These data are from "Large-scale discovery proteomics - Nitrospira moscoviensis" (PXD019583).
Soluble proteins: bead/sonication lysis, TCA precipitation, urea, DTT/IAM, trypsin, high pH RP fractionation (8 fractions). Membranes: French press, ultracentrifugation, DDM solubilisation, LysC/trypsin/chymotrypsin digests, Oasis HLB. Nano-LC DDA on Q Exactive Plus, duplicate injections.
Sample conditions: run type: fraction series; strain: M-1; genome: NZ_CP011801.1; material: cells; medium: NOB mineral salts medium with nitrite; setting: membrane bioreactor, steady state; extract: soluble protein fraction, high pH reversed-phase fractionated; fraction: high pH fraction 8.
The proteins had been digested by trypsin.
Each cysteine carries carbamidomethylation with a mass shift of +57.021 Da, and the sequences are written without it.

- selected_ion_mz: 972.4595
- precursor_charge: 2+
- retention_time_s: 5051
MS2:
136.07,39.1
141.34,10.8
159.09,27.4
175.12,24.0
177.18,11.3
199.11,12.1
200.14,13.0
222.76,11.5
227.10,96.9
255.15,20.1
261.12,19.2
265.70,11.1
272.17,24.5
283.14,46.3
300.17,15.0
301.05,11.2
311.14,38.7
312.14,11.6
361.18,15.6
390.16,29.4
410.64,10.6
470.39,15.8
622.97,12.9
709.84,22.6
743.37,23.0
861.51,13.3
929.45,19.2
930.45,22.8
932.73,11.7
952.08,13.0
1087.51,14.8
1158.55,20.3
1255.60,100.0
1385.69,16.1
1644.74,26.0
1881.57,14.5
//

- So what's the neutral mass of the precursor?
  A neutral mass of 1942.904 Da follows from (m/z − 1.00728) × 2.

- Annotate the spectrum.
  - y1 +R, 175.12
- y3 +AD, 361.18
- y7, 743.37
- y8 +W, 929.45
- y10 +GT, 1087.51
- y11 +A, 1158.55
- y12 +P, 1255.60
- y13²⁺ +Y, 709.84
- b2 +WL, 300.17
- a2, 272.17
- PE-CO internal, 199.11
- PE internal, 227.10
- YP internal, 261.12
- PEY internal, 390.16
- Y immonium, 136.07
- W immonium, 159.09

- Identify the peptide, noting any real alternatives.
  WLPEYPAGTWGPVEADR, confident, 99%

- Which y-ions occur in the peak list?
  y1, y3, y7, y8, y10, y11, y12 and y13.

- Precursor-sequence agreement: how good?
  The computed m/z is 972.4680; the error is therefore -8.7 ppm.

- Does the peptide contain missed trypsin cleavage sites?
  Missed sites: 0.

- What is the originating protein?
  Glucose-6-phosphate 1-dehydrogenase (zwf1, A0A0K2GB65), residues 486 to 502.